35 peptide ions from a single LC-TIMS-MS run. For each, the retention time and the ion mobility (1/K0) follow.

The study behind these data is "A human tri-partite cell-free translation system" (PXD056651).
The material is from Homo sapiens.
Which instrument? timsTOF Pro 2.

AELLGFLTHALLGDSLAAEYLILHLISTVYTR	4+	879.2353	107.3	0.947
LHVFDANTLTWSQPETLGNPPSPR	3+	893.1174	84.6	1.027
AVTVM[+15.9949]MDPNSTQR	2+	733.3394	36.4	0.966
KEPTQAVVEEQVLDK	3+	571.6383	46.6	0.773
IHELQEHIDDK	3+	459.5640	19.9	0.738
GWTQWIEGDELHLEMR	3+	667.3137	93.9	0.904
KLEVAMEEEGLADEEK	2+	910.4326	51.9	1.084
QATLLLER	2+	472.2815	50.0	0.818
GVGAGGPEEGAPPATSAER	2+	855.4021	30.0	1.015
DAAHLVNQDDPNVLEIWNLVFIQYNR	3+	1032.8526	105.4	1.058
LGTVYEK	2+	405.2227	20.6	0.745
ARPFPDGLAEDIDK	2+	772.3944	61.0	1.035
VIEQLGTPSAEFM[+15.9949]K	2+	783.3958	59.2	1.026
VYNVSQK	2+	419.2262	13.3	0.749
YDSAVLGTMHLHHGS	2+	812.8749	42.6	1.104
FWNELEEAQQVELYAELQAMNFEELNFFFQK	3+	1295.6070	106.1	1.208
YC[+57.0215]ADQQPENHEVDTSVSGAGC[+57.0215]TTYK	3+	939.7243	36.5	0.970
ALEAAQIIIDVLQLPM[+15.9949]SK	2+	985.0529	105.5	1.263
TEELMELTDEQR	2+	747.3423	58.3	1.002
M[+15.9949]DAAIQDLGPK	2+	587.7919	42.7	0.887
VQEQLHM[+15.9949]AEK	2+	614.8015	10.7	0.919
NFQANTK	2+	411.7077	10.5	0.754
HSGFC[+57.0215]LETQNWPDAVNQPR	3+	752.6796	68.2	0.893
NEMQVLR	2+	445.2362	32.1	0.779
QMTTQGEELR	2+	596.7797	22.0	0.918
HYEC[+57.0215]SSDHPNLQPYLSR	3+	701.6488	42.8	0.901
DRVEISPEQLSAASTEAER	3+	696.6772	59.1	0.958
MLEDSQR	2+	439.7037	13.1	0.787
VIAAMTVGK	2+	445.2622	39.3	0.778
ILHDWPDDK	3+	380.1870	34.8	0.701
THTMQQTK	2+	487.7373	3.6	0.801
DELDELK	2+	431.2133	38.8	0.784
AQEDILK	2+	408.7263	25.7	0.756
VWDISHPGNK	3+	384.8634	33.3	0.732
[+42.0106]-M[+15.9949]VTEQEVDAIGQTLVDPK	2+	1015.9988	103.5	1.277